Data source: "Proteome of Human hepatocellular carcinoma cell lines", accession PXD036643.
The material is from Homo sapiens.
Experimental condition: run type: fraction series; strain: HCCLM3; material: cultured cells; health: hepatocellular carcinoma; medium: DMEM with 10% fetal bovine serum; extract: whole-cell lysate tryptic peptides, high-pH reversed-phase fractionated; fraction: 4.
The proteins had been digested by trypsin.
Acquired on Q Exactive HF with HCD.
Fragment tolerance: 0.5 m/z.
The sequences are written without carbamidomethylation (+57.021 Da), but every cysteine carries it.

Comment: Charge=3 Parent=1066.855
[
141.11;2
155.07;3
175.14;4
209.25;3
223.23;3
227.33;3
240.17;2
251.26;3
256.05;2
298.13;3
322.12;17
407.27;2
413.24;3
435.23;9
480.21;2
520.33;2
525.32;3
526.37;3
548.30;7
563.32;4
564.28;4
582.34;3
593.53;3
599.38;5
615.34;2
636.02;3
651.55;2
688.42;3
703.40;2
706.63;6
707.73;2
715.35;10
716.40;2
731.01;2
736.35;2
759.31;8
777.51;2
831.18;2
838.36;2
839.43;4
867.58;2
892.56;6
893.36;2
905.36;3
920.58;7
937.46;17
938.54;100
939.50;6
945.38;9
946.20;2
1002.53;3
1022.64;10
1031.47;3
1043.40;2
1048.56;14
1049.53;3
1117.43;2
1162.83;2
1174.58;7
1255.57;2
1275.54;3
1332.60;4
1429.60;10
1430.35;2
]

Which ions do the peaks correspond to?
y1 +R (175.14); y3 +TH (413.24); y5 +GE (599.38); y6 +C (759.31); y8 +SV (945.38); y10 +GD (1117.43); y11 +G (1174.58); y12 +T (1275.54); y13 +G (1332.60); y14 +P (1429.60); y14^2 (715.35); b3 +LAH (322.12); b4 +L (435.23); b5 +L (548.30); b8 +ASA (777.51); y4-NH3 (525.32); y9-NH3 (1043.40); b7-H2O (688.42); a4 (407.27); y8+i (946.20)

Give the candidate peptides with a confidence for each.
LAHLLASAQKEPEAAAPAPGTGGDSVCGETHR, high

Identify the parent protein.
Golgin subfamily A member 2 (GOLGA2, Q08379), residues 768 to 799.